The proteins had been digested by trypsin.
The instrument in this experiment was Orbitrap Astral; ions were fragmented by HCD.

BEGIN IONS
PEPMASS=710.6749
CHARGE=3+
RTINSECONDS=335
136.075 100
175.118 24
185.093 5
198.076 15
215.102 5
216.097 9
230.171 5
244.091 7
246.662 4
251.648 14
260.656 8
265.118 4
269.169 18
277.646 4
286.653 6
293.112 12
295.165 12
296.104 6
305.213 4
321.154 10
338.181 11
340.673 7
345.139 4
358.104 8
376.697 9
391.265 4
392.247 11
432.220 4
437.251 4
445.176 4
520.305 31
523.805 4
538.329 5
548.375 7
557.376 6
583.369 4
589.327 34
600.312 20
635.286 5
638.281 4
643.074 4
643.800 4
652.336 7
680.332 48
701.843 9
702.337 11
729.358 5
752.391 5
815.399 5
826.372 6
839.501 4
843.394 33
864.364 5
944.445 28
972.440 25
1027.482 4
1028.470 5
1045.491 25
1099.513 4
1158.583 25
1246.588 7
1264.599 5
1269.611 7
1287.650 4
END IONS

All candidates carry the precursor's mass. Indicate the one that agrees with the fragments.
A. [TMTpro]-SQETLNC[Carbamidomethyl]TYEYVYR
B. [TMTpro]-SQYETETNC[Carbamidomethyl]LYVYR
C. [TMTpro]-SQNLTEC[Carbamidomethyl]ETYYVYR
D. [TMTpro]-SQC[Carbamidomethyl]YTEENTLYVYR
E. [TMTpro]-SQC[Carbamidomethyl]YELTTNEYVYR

Option E.

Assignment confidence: 99%
Annotated peaks: 175.12 is y1 | 338.18 is y2 | 437.25 is y3 | 600.31 is y4 | 729.36 is y5 | 944.45 is y7 | 1045.49 is y8 | 1158.58 is y9 | 392.25 is b1 | 520.31 is b2 | 680.33 is b3 | 843.39 is b4 | 972.44 is b5 | 321.15 is y2-NH3 | 1027.48 is y8-H2O | 1028.47 is y8-NH3 | 826.37 is b4-NH3 | 1269.61 is b8-H2O | 652.34 is a3 | 815.40 is a4 | 216.10 is internal TN | 244.09 is internal NE | 265.12 is internal YE-CO | 293.11 is internal YE | 345.14 is internal TNE | 136.08 is imm(Y) | 305.21 is intact tag